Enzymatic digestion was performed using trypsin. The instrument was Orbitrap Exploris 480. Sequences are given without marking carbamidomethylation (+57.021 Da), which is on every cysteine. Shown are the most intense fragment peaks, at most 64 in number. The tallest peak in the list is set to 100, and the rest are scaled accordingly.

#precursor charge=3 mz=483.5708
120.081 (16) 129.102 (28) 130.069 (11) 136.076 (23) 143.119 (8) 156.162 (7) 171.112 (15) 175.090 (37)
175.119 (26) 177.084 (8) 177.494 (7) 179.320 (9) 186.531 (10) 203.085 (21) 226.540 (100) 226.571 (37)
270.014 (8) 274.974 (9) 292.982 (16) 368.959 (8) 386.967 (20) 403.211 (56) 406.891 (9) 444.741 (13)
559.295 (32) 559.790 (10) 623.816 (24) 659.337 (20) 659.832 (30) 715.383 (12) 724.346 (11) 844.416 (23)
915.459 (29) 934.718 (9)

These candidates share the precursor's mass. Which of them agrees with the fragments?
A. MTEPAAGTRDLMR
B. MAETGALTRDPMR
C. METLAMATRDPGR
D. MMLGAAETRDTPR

MAETGALTRDPMR, candidate B. b and y ions matched: 2 for A, 7 for B, 2 for C and 2 for D.

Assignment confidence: 99%
Interpreted peaks:
  175.090 a2
  175.119 y1
  203.085 b2
  403.211 y3
  444.741 y7++
  559.295 y10++
  623.816 y11++
  659.337 y12++